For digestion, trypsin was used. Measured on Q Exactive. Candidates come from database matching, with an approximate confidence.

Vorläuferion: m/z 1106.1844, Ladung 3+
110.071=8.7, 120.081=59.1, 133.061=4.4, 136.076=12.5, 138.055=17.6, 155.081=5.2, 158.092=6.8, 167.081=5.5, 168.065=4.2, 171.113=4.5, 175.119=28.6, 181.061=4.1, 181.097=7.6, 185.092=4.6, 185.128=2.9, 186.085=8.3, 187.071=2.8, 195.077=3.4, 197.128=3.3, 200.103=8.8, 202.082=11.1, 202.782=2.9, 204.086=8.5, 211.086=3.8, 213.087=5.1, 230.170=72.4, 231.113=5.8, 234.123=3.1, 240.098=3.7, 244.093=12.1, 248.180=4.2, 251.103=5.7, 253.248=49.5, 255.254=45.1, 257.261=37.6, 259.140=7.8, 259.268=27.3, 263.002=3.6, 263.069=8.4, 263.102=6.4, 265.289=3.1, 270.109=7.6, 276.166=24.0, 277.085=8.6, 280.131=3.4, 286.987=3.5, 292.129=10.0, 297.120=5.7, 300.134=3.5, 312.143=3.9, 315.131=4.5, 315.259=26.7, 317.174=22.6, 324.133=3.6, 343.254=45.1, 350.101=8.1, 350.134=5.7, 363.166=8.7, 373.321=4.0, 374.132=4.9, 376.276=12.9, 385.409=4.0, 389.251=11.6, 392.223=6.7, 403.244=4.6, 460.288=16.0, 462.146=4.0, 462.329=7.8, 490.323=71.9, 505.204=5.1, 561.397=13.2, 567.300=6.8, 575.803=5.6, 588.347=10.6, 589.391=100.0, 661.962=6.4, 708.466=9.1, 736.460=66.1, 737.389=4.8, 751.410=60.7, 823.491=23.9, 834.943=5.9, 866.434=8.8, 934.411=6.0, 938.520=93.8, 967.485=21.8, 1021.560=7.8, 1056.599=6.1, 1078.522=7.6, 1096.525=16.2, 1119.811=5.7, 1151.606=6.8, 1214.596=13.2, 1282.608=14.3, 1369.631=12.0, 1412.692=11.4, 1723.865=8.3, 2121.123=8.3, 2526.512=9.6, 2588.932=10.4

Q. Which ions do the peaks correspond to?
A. immonium F at 120.081, immonium Y at 136.076, y1-NH3 at 158.092, y1 at 175.119, int AI at 185.128, int QA at 200.103, int NS at 202.082, cleaved tag at 230.170, int DQ at 244.093, y2-NH3 at 259.140, int DM(+15.99) at 263.069, int FD at 263.102, y2 at 276.166, int M(+15.99)E at 277.085, int YQ at 292.129, int DQA at 315.131, a1 at 315.259, b1 at 343.254, int SDM(+15.99) at 350.101, int FSD at 350.134, int YQA at 363.166, y3 at 389.251, y4 at 460.288, a2 at 462.329, b2 at 490.323, a3 at 561.397, y5 at 588.347, b3 at 589.391, a4 at 708.466, b4 at 736.460, y6 at 751.410, b5 at 823.491, y7 at 866.434, b6 at 938.520, y8 at 967.485, b7-CH4SO at 1021.560, y9-H2O at 1078.522, y9 at 1096.525, b8 at 1214.596, y10 at 1282.608, y11 at 1369.631, b10-CH4SO at 1412.692

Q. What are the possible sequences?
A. (+229.16)-IFVFSDM(+15.99)EFDQASANSWETDYQAITR
Certainty: 99%